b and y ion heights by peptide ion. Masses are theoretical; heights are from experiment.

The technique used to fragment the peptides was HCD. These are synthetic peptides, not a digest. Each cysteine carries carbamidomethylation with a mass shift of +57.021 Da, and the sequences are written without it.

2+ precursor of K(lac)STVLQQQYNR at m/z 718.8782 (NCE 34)
(175.1190, 126) y_1
(288.1554, 327) b_2
(289.1619, 131) y_2
(365.2107, 6) b_6 2+
(389.2031, 414) b_3
(418.7041, 8) y_6 2+
(452.2252, 141) y_3
(475.2462, 18) y_7 2+
(488.2715, 79) b_4
(580.2838, 208) y_4
(601.3555, 21) b_5
(708.3423, 381) y_5
(729.4141, 16) b_6
(836.4009, 708) y_6
(857.4727, 9) b_7
(949.4850, 1000) y_7
(985.5313, 5) b_8
(1048.5535, 402) y_8
(1149.6011, 611) y_9
(1236.6332, 410) y_10

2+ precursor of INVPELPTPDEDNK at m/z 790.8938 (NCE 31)
(147.1128, 103) y_1
(228.1343, 1000) b_2
(261.1557, 59) y_2
(327.2027, 107) b_3
(376.1827, 21) y_3
(505.2253, 42) y_4
(514.7484, 39) y_9 2+
(620.2522, 11) y_5
(627.7961, 115) y_11 2+
(666.3821, 67) b_6
(677.3303, 61) y_12 2+
(717.3050, 205) y_6
(763.4349, 1) b_7
(818.3527, 41) y_7
(864.4825, 2) b_8
(915.4054, 422) y_8
(1028.4895, 78) y_9
(1076.5623, 24) b_10
(1157.5321, 33) y_10
(1254.5848, 464) y_11
(1353.6532, 12) y_12

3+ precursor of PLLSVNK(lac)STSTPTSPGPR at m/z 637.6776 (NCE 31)
(175.1190, 211) y_1
(211.1441, 307) b_2
(213.6266, 16) y_4 2+
(324.2282, 108) b_3
(356.1928, 297) y_7 2+
(406.7167, 55) y_8 2+
(411.2602, 81) b_4
(412.7475, 257) b_7 2+
(426.2459, 173) y_4
(450.2327, 11) y_9 2+
(456.2635, 58) b_8 2+
(510.3286, 86) b_5
(513.2780, 138) y_5
(544.2725, 9) y_11 2+
(600.8271, 5) b_11 2+
(614.3256, 180) y_6
(624.3715, 89) b_6
(701.3521, 26) y_13 2+
(711.3784, 1000) y_7
(794.4023, 14) y_15 2+
(812.4261, 100) y_8
(820.4305, 7) b_16 2+
(824.4876, 76) b_7
(899.4581, 195) y_9
(907.4863, 3) y_17 2+
(911.5197, 26) b_8
(1000.5058, 103) y_10
(1012.5673, 38) b_9
(1087.5378, 42) y_11
(1200.6471, 6) b_11

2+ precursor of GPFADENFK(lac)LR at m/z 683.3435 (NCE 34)
(155.0815, 652) b_2
(175.1190, 179) y_1
(288.2030, 96) y_2
(302.1499, 302) b_3
(373.1870, 82) b_4
(375.2189, 9) y_5 2+
(488.2140, 43) b_5
(488.3191, 126) y_3
(617.2566, 11) b_6
(635.3875, 175) y_4
(654.8328, 39) y_10 2+
(749.4304, 341) y_5
(878.4730, 491) y_6
(993.5000, 911) y_7
(1064.5371, 1000) y_8
(1211.6055, 578) y_9